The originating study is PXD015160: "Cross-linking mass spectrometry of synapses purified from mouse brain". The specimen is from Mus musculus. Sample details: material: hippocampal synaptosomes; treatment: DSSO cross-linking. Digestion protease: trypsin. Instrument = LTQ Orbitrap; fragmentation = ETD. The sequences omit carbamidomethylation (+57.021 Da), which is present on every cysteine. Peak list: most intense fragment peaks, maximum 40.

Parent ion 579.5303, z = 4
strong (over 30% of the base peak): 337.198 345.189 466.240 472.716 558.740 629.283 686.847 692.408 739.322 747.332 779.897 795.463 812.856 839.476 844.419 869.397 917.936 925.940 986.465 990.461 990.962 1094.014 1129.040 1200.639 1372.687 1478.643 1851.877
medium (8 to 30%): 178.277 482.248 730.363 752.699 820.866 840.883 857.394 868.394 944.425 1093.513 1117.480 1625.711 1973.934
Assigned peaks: 345.189 z3+, 482.248 z4+, 629.283 z5+, 857.394 z7+, 944.425 z8+, 472.716 z8++, 558.740 z10++, 739.322 z13++, 812.856 z14++, 869.397 z15++, 925.940 z16++, 990.461 z17++, 337.198 c2+, 466.240 c3+, 692.408 c5+, 839.476 c6+, 1200.639 c9+, 1372.687 c11+, 686.847 c11++, 730.363 c12++, 779.897 c13++, 844.419 c14++, 917.936 c15++, 986.465 c16++, 1093.513 c18++, 1117.480 z10+H+, 1478.643 z13+H+, 1625.711 z14+H+, 1851.877 z16+H+, 990.962 z17++ M+1, 1094.014 c18++ M+1
Assignment: RYELLFYPTDGSVEM[+15.9949]HDVK
Chance of being right: 99%
Not ruled out: -
Mods: oxidation on M15; Calculated mass: 2314.0940 Da; Matched intensity: 84%; Backbone bonds with an ion: 13 of 18; Protein match: Nucleoside diphosphate kinase homolog 7 (Nme7, Q9QXL8); Position in protein: 42-60; Species: Mus musculus